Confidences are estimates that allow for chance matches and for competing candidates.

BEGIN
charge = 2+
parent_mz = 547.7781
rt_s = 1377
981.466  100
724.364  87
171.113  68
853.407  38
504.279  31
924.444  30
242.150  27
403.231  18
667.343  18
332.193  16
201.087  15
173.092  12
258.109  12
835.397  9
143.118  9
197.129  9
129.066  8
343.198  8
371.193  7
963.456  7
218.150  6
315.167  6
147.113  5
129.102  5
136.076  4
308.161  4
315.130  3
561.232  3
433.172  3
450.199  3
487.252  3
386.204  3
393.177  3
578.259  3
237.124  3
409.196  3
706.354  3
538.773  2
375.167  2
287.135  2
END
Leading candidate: IGAEGYTANAK
Est. probability: 99%
Modified residues: none | Formula: C47H75N13O17 | Precursor error: +1.1 ppm | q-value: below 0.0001 | From protein: YajL-like protein (SMUL_0809, A0AA86ALP7) | Species: Sulfurospirillum multivorans | Residues whose order the peaks leave open: none
Assignments: {"147.113": "y1", "218.150": "y2", "332.193": "y3", "403.231": "y4", "504.279": "y5", "667.343": "y6", "724.364": "y7", "853.407": "y8", "924.444": "y9", "981.466": "y10", "171.113": "b2", "242.150": "b3", "371.193": "b4", "129.102": "y1-H2O", "315.167": "y3-NH3", "386.204": "y4-NH3", "487.252": "y5-NH3", "706.354": "y7-H2O", "835.397": "y8-H2O", "963.456": "y10-H2O", "143.118": "a2", "343.198": "a4", "538.773": "parent-H2O²⁺", "129.066": "internal-GA", "173.092": "internal-TA", "201.087": "internal-AE", "258.109": "internal-GAE", "287.135": "internal-TAN", "315.130": "internal-GAEG", "393.177": "internal-GYTA", "450.199": "internal-YTAN", "136.076": "Y immonium"}

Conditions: Organisms in this study: Sulfurospirillum multivorans and Sulfurospirillum cavolei NBRC 109482. Conditions of this sample: material: cells; extract: crude extract, short SDS gel cleanup. Proteolysis was carried out with trypsin. For these measurements the instrument was Orbitrap Fusion and fragmentation was done by HCD.